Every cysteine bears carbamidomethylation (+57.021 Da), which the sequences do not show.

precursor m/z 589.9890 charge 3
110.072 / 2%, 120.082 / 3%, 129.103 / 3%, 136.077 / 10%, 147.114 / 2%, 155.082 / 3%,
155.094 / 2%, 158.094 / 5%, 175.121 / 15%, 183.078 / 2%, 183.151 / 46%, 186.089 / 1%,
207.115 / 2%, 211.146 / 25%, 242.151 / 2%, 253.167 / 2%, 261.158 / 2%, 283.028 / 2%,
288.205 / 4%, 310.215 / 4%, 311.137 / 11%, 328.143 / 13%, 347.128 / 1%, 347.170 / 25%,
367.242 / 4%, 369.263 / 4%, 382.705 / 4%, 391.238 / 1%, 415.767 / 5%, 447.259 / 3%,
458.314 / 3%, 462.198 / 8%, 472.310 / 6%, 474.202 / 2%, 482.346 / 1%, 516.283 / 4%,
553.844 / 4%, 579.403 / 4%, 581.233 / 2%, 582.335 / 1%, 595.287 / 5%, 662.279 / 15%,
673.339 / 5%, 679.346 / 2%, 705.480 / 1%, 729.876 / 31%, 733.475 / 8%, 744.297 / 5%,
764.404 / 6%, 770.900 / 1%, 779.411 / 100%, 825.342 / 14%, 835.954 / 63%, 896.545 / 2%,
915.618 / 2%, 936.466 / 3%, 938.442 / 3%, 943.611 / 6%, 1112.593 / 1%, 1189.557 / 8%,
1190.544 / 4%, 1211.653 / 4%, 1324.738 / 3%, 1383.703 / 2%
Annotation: 779.411 y14^2, 835.954 y15^2, 183.151 a2, 729.876 y13^2, 211.146 b2, 347.170 y3, 662.279 y6, 175.121 y1, 825.342 y7, 136.077 immonium Y, 733.475 b7, 1189.557 y11, 462.198 y4, 943.611 b9, 472.310 b9^2, 158.094 y1-NH3, 595.287 y11^2, 673.339 y12^2, 415.767 b8^2, 310.215 b3, 367.242 b7^2, 553.844 b10^2, 579.403 b5, 369.263 int. VLR, 155.082 int. PG, 915.618 a9, 705.480 a7, 482.346 int. LVLR, 770.900 y14-NH3^2
Shortlist:
* PLVLRPGPIYAEDGDR, probability 0.99
Modified residues: none | Formula: C79H126N22O24 | Theoretical neutral mass: 1766.9315 Da | Precursor error: +7.7 ppm | Share of listed intensity explained: 79% | Bond coverage: 12 of 15 | Residues whose order the peaks leave open: P6-G7, A11-E12, G14-D15

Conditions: This one is from Homo sapiens. Method used for fragmentation: HCD.